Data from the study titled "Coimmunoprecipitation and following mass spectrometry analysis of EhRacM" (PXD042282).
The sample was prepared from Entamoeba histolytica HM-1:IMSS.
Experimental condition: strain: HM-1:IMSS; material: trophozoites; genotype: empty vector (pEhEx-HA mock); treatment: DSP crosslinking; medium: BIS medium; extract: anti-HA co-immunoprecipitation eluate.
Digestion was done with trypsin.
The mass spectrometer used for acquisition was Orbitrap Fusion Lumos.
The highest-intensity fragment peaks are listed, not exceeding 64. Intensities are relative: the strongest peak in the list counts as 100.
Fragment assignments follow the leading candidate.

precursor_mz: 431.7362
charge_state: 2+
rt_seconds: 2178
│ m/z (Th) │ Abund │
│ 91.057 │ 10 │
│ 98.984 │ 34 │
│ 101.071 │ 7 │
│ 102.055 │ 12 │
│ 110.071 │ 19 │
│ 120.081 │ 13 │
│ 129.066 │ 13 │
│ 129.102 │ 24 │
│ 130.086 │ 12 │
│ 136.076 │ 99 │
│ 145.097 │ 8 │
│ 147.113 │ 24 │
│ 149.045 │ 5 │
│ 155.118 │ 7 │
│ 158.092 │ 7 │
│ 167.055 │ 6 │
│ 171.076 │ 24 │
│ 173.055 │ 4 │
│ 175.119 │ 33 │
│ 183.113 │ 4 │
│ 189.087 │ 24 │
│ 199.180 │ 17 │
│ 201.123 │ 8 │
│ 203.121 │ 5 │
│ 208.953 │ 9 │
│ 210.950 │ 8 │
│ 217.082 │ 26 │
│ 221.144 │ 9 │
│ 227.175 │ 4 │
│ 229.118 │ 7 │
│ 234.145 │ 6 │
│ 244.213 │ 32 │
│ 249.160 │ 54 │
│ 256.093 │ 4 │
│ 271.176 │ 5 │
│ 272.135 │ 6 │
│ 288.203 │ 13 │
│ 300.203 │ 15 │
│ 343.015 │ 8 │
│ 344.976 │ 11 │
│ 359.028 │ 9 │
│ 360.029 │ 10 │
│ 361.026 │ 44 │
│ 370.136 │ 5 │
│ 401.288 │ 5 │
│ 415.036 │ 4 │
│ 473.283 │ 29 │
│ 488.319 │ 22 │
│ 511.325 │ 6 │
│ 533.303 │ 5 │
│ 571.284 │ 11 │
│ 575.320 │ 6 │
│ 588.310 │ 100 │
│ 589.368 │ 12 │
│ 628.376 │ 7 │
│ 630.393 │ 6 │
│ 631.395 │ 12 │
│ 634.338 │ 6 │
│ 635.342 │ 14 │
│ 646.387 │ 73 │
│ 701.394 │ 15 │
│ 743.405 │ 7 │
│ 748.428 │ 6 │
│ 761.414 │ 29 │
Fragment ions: 175.119 is y_1 +R, 288.203 is y_2 +I, 401.288 is y_3 +L, 488.319 is y_4 +S, 589.368 is y_5 +T, 646.387 is y_6 +G, 761.414 is y_7 +D, 217.082 is b_2 +TD, 158.092 is y_1-NH3, 271.176 is y_2-NH3, 628.376 is y_6-H2O, 743.405 is y_7-H2O, 256.093 is b_3-H2O, 189.087 is a_2
Possible peptides:
1. TDGTSLIR - 0.99
Mods: none
Protein: Chorein, putative (EHI_067970, C4LTZ3)
Position in protein: 3291-3298
Organism: Entamoeba histolytica
Measured neutral mass: 861.458 Da